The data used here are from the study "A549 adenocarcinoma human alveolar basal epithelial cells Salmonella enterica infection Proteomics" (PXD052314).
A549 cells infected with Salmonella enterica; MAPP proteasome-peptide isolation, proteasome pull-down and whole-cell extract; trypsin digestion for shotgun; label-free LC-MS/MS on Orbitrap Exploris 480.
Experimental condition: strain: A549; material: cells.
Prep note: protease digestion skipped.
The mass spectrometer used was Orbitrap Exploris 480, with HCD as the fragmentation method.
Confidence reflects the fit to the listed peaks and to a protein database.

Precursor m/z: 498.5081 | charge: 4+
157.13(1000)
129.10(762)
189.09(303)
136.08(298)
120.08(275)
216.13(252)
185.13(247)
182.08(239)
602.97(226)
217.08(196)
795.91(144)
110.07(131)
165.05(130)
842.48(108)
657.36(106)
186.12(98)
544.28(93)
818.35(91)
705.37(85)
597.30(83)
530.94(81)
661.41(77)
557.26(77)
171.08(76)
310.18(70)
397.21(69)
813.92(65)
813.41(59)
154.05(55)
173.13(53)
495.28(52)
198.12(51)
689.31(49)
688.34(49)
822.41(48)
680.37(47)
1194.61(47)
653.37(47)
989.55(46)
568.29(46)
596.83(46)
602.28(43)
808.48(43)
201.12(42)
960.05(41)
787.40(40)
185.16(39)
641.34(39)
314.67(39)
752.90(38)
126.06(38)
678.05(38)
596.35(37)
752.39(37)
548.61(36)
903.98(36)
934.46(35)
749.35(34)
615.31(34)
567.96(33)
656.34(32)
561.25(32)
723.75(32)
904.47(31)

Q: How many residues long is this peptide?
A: Peptide length = 17 residues.

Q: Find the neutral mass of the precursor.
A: 1990.003 Da, which is the difference m/z − 1.00728 multiplied by 4.

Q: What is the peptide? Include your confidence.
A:
1. ALSESKEQEFGKLFSKY, probability 99%

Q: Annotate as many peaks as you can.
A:
182.08 → y1
310.18 → y2
397.21 → y3
544.28 → y4
657.36 → y5
842.48 → y7
989.55 → y8
495.28 → y8^2
688.34 → y11^2
752.39 → y12^2
795.91 → y13^2
530.94 → y13^3
602.97 → y15^3
185.13 → b2
615.31 → y10-17^2
787.40 → y13-17^2
157.13 → a2
173.13 → int LS-28
186.12 → int GK
189.09 → int SE-28
198.12 → int SK-18
201.12 → int LS
216.13 → int SK
217.08 → int SE
120.08 → imm(F)
136.08 → imm(Y)

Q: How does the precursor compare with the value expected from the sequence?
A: Referenced to the computed m/z of 498.5085, the error is -0.7 ppm.

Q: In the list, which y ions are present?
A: y1, y2, y3, y4, y5, y7, y8, y11, y12, y13 and y15.

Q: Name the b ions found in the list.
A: b2.

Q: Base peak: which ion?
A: At m/z 157.13 the ion is a2, which denotes the first 2 residues (AL), charge 1+, minus CO.